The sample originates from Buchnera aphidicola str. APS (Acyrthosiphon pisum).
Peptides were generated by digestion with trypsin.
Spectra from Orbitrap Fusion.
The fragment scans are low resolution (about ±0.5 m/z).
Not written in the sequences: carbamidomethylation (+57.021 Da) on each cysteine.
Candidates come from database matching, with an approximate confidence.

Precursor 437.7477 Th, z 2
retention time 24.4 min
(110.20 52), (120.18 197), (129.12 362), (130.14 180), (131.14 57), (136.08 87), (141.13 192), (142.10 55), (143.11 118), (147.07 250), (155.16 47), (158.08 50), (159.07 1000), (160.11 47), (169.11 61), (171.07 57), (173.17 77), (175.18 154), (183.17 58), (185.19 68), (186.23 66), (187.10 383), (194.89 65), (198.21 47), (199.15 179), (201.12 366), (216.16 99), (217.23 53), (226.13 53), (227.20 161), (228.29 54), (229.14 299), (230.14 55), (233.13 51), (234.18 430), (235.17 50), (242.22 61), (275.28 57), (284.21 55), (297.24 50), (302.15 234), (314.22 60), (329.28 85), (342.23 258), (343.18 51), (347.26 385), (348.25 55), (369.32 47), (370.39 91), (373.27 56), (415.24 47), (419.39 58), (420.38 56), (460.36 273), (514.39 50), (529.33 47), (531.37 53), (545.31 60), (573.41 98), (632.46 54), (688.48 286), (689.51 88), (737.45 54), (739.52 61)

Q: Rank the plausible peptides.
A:
  DADIILSK (very high)

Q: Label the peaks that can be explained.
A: 159.07: a(2); 234.18: y(2); 347.26: y(3); 187.10: b(2); 129.12: y(1)-H2O; 688.48: y(6); 460.36: y(4); 147.07: y(1); 302.15: b(3); 216.16: y(2)-H2O; 573.41: y(5); 689.51: y(6) 13C; 329.28: y(3)-H2O; 169.11: b(2)-H2O; 284.21: b(3)-H2O; 415.24: b(4)